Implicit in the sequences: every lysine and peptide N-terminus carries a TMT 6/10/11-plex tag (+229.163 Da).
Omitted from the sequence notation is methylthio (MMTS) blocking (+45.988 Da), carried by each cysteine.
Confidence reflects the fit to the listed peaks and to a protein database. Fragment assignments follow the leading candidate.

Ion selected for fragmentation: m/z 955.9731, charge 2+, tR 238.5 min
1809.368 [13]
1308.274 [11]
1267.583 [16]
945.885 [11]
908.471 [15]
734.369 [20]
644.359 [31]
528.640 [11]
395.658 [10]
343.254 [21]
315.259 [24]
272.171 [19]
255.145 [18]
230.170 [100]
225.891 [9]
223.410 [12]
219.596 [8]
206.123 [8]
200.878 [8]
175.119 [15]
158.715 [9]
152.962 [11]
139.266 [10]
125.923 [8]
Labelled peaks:
- 175.12: y1
- 272.17: y2
- 734.37: y6
- 1267.58: y11
- 343.25: b1
- 644.36: b3
- 908.47: b5
- 255.15: y2-NH3
- 315.26: a1
- 230.17: cleaved tag
Leading candidate: IWDYTPGDCSILPR
Confidence in the match: 0.90
Other possibilities: n/a
Modifications: only the fixed ones; Theoretical neutral mass: 1909.9269 Da; Precursor error: +2.5 ppm; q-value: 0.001; Residues whose order the peaks leave open: W2-D3, Y4-T5, P6-D8, C9-L12

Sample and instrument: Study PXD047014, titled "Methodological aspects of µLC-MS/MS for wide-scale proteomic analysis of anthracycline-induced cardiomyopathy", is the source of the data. The sample derives from Oryctolagus cuniculus. The study tests whether microflow LC-MS/MS can replace nanoflow LC-MS/MS for deep TMT-based proteomics, applied to rabbit left ventricular myocardium from severe daunorubicin-induced cardiomyopathy. Three daunorubicin-treated and three saline control rabbits were TMT-labelled, pooled, and analysed after 1D or 2D (high-pH fractionation) separation. Conditions of this sample: strain: New Zealand White; material: left ventricular myocardium; tmt channels: daunorubicin-treated and saline control, 3 animals each. The proteins had been digested by trypsin. Instrument used: Q Exactive. Fragmentation used: HCD.